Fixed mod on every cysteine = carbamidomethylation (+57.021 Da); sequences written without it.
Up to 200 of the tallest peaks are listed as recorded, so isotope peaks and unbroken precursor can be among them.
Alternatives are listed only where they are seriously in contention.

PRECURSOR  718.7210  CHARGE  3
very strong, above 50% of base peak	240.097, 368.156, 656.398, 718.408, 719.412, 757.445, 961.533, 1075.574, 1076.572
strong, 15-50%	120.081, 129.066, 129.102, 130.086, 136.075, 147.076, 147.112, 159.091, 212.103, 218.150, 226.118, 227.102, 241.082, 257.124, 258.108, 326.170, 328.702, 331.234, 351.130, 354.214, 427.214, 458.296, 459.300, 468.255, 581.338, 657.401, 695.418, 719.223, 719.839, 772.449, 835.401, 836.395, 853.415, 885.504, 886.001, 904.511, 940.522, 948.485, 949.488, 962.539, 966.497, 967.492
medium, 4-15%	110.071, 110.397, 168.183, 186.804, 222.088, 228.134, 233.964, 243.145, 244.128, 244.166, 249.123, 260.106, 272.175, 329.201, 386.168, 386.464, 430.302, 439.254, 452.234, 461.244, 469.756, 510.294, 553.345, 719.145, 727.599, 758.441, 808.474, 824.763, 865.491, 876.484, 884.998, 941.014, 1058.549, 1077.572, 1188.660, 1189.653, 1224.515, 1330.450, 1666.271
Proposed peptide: EQQPQKNILNGFTPEVLAK, probability 99%
Modifications: none
Calculated mass: 2153.1481 Da
Precursor error: -3.2 ppm
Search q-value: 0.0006
Observed mass: 2153.141 Da
Order not fixed by the main ion series: E1-Q2, P4-Q5, K6-N7, P14-E15
Fragment annotation: y1 +K at 147.11, y2 +A at 218.15, y3 +L at 331.23, y4 +V at 430.30, y6 +PE at 656.40, y6^2 at 328.70, y7 +T at 757.45, y8 +F at 904.51, y9 +G at 961.53, y10 +N at 1075.57, y11 +L at 1188.66, y14^2 +KNI at 772.45, y16^2 +PQ at 885.00, b2 +EQ at 258.11, b3 +Q at 386.17, b7 at 853.42, b7^2 at 427.21, b8 +I at 966.50, y1-H2O at 129.10, y1-NH3 at 130.09, y10-NH3 at 1058.55, y16-NH3^2 at 876.48, y17-NH3^2 at 940.52, b2-H2O at 240.10, b2-NH3 at 241.08, b3-H2O at 368.16, b7-H2O at 835.40, b8-H2O at 948.49, internal-QP at 226.12, internal-PE at 227.10, internal-NI at 228.13, internal-KN at 243.15, internal-FT at 249.12, internal-QQ at 257.12, internal-PEV at 326.17, internal-PQK at 354.21, internal-PEVL at 439.25, internal-PQKN at 468.26, internal-PEVLA at 510.29, internal-PQKNI at 581.34, imm(F) at 120.08, y6^2 13C at 329.20, y6 13C at 657.40, y16^2 13C at 885.50, y16^2 13C2 at 886.00, b8-H2O 13C at 949.49, y9 13C at 962.54, b8 13C at 967.49, y10 13C at 1076.57, y10 13C2 at 1077.57, y11 13C at 1189.65

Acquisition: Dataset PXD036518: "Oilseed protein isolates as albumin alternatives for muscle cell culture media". Experimental condition: organism: Brassica napus; material: rapeseed protein isolate; extract: alkaline extraction, acid precipitation, soluble at pH 7.2, ultrafiltration 3 kDa. Protein digestion was performed with trypsin. Instrument used: Orbitrap Exploris 480. Fragmentation used: HCD.